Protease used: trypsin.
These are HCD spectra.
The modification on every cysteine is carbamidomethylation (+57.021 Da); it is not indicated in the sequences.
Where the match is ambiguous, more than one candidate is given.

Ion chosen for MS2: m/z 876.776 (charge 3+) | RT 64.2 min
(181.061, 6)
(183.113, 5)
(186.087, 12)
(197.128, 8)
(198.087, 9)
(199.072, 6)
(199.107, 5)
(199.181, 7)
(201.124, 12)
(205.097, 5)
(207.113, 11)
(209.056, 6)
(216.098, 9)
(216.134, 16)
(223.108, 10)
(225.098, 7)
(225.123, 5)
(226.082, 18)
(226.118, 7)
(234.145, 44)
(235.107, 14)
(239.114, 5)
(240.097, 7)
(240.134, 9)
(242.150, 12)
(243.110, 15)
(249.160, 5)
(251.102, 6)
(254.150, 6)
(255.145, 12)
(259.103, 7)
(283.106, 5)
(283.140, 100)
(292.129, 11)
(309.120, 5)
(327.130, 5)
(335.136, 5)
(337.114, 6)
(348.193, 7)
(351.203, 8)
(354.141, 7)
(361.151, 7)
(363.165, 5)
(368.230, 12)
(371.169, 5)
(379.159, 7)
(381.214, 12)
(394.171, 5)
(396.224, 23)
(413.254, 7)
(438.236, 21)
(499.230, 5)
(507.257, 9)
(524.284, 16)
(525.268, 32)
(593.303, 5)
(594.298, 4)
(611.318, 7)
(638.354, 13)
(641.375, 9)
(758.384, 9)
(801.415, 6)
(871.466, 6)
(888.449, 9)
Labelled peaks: 234.145 [y2]; 381.214 [y3]; 438.236 [y4]; 525.268 [y5]; 638.354 [y6]; 801.415 [y7]; 888.449 [y8]; 283.140 [b3]; 396.224 [b4]; 524.284 [b5]; 611.318 [b6]; 758.384 [b7]; 871.466 [b8]; 216.134 [y2-H2O]; 507.257 [b5-NH3]; 593.303 [b6-H2O]; 255.145 [a3]; 368.230 [a4]; 183.113 [LS-H2O internal]; 186.087 [GQ internal]; 198.087 [QS-H2O internal]; 201.124 [LS internal]; 205.097 [GF internal]; 207.113 [SF-CO internal]; 216.098 [QS internal]; 223.108 [SY-CO internal]; 235.107 [SF internal]; 242.150 [QL internal]; 243.110 [NQ internal]; 251.102 [SY internal]; 259.103 [SGN internal]; 292.129 [SGF internal]; 348.193 [SFL internal]; 361.151 [QSY-H2O internal]; 363.165 [QSF internal]; 371.169 [QNQ internal]; 379.159 [QSY internal]; 499.230 [QNQQ internal]
Peptide matches: {"PGQLQSFLLSGNQNQQSYLSGFSK": "99%"}
PTMs: none
Molecular formula: C116H178N32O38
Share of listed intensity explained: 75%